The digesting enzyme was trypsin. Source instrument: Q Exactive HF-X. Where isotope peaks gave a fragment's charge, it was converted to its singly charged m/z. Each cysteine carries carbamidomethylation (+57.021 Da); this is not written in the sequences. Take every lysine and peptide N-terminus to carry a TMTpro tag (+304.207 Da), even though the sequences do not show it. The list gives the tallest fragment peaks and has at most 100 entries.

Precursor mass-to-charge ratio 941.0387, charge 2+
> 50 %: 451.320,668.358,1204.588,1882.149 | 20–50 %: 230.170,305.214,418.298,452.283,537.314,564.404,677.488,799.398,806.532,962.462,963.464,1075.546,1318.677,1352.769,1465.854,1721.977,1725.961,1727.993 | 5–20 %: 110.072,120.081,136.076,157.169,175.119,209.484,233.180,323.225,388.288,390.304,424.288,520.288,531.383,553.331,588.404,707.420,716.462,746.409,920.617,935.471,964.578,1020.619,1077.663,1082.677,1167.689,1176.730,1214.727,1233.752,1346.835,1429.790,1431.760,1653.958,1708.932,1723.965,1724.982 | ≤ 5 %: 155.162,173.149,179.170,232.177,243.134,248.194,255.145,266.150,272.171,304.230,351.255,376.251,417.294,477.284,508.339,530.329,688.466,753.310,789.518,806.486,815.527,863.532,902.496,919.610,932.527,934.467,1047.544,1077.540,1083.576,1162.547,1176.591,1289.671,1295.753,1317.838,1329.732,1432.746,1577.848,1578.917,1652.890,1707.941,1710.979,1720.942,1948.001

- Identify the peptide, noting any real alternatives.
  FTDMYIELIK, 99%

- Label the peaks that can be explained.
  120.08: immonium F
136.08: immonium Y
305.21: whole tag
424.29: a1
451.32: y1
452.28: b1
553.33: b2
564.40: y2
668.36: b3
677.49: y3
799.40: b4
806.53: y4
919.61: y5
932.53: p-NH3++
934.47: a5
962.46: b5
963.46: b5 iso1
1047.54: a6
1075.55: b6
1082.68: y6
1176.59: a7
1204.59: b7
1429.79: y9

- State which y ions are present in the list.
  y1, y2, y3, y4, y5, y6 and y9.

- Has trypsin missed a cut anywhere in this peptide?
  There are none.

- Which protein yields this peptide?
  Atypical kinase COQ8A, mitochondrial (COQ8A, A0A9F2WD58), residues 520 to 529.

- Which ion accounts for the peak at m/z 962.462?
  The annotation at m/z 962.462 is b5, which stands for the first 5 residues (FTDMY), charge 1+.